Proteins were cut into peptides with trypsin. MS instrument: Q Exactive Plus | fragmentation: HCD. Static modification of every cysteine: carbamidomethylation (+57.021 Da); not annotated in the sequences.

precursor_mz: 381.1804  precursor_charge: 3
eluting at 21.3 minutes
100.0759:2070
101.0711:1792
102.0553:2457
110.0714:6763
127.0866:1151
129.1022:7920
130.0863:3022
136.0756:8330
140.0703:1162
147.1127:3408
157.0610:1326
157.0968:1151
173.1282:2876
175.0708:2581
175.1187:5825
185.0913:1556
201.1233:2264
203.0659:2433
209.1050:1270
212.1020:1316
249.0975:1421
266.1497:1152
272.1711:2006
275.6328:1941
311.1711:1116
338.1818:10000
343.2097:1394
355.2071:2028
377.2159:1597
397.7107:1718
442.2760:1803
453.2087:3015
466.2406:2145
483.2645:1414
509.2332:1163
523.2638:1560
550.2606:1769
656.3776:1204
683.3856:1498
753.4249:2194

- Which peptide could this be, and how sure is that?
  YKNEGPDYR
Probability: 98%

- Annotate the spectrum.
  102.06 -> imm E | 136.08 -> imm Y | 175.12 -> y1+ | 275.63 -> y4++ | 338.18 -> y2+ | 453.21 -> y3+ | 550.26 -> y4+

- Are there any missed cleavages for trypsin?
  1 (after K2).